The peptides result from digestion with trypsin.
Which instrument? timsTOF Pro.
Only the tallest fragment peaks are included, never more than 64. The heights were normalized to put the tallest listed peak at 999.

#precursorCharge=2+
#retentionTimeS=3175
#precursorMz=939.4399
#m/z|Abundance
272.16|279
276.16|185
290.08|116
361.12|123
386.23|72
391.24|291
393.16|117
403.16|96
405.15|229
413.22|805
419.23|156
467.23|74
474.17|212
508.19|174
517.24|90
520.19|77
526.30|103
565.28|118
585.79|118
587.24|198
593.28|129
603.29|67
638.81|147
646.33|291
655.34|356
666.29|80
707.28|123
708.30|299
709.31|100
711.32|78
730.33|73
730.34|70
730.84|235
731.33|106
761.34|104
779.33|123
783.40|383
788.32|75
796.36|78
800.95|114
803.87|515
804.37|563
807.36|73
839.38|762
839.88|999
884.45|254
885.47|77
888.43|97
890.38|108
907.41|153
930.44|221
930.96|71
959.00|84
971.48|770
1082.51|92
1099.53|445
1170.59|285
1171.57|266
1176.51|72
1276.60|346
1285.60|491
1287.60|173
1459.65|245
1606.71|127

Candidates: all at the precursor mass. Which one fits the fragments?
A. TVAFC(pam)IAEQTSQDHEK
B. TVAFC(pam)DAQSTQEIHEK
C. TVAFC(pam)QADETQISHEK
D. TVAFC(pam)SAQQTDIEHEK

B - TVAFC(pam)DAQSTQEIHEK.

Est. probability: 99%
Annotated peaks: 272.16 is b3; 276.16 is y2; 290.08 is int C(pam)D; 361.12 is int C(pam)DA; 391.24 is a4; 393.16 is int AFC(pam); 413.22 is y3; 419.23 is b4; 526.30 is y4; 565.28 is a5; 585.79 is y10 2+; 593.28 is b5; 655.34 is y5; 708.30 is b6; 730.33 is y12 2+; 761.34 is b7-H2O; 779.33 is b7; 783.40 is y6; 803.87 is y13 2+; 804.37 is y13 2+ iso1; 839.38 is y14 2+; 839.88 is y14 2+ iso1; 884.45 is y7; 890.38 is b8-NH3; 907.41 is b8; 930.44 is precursor-H2O 2+; 971.48 is y8; 1082.51 is y9-NH3; 1099.53 is y9; 1170.59 is y10; 1285.60 is y11; 1459.65 is y12; 1606.71 is y13